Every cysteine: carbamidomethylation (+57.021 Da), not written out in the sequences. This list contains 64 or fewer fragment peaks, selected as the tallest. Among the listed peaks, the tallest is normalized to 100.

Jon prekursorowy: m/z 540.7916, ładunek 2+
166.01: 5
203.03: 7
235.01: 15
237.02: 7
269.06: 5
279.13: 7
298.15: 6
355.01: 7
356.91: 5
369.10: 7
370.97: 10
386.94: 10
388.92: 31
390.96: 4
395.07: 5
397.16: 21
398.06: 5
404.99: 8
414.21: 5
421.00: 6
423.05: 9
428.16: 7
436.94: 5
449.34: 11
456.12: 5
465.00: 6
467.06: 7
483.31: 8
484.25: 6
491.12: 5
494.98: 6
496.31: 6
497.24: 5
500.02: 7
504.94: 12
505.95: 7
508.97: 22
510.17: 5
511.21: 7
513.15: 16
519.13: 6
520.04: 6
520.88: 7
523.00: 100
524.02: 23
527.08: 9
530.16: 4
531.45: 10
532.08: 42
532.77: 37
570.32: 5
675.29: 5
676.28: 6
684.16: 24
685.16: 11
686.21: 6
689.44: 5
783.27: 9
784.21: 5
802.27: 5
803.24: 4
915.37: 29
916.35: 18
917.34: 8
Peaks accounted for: [(166.01, "y1+"), (279.13, "y2+"), (423.05, "y4+"), (684.16, "y6+"), (783.27, "y7+"), (298.15, "b3+"), (397.16, "b4+"), (511.21, "b5+"), (802.27, "b8+"), (915.37, "b9+"), (369.10, "a4+"), (532.08, "prec-H2O++"), (532.77, "prec-NH3++"), (398.06, "b4+ isotope"), (685.16, "y6+ isotope"), (916.35, "b9+ isotope")]
Shortlist:
1. IAIVNM[Oxidation]GSLF [secure, 99%]
Error: +0.1 ppm
From protein: Chaperone protein Skp (skp, P0AEU9)
Measured neutral mass: 1079.569 Da
Peptide ends: one end was not made by the enzyme

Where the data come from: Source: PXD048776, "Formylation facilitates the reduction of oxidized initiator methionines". The sample comes from Escherichia coli. Sample conditions: method: C18 nanoLC, Orbitrap Fusion Lumos, positive mode, DDA CID. The enzyme used for digestion was trypsin. Frag. method: CID. Fragment m/z values are accurate only to about 0.5.